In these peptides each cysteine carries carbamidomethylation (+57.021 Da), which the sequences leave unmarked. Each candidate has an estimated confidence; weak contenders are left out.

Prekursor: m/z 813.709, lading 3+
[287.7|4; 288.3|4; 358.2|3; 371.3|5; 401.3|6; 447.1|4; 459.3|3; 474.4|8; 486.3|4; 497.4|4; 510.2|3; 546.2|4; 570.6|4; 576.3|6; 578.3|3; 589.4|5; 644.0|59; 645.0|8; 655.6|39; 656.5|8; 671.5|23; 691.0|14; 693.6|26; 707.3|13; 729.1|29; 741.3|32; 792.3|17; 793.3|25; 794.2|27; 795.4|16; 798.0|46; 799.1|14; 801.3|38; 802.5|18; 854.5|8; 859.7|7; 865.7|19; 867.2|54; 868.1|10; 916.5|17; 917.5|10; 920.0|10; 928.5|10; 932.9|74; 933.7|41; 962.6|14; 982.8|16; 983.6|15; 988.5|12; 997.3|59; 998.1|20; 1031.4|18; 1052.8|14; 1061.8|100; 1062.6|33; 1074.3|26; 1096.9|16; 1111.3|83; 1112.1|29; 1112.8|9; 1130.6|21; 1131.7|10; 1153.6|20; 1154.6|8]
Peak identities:
y7++ 401.3
b4 447.1
y4 474.4
y13+++ 486.3
b5 576.3
y5 589.4
y11++ 644.0
b11++ 655.6
y12++ 693.6
b6 707.3
y13++ 729.1
y19+++ 741.3
y14++ 793.3
y7 801.3
y7 iso1 802.5
b7 854.5
y15++ 867.2
y8 916.5
y8 iso1 917.5
y16++ 932.9
y17++ 997.3
y9 1031.4
y18++ 1061.8
y19++ 1111.3
y10 1130.6
y10 iso1 1131.7
b10 1153.6
b10 iso1 1154.6
Best candidate: AFVEEMFEAVRVDDPDDLGER
ID confidence: high
Alternatives: none
Mods: none
Chemical formula: C105H159N27O38S
Calculated mass: 2438.1060 Da
Explained intensity: 61%
Bond coverage: 15 of 20
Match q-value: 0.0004
From protein: Microfibril-associated glycoprotein 3 (MFAP3, P55082)
Protein's organism: Homo sapiens
Observed mass: 2438.105 Da
Stretches of unproven order: A1-F2, P15-D16, L18-R21

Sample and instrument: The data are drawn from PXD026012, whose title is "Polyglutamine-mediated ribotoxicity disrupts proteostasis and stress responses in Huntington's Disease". The study's record names Homo sapiens and Mus musculus. The sample: method: CID, ion trap MS/MS peak list (MaxQuant). Digest: trypsin. Fragments were measured at unit resolution, so match them within 0.5 m/z.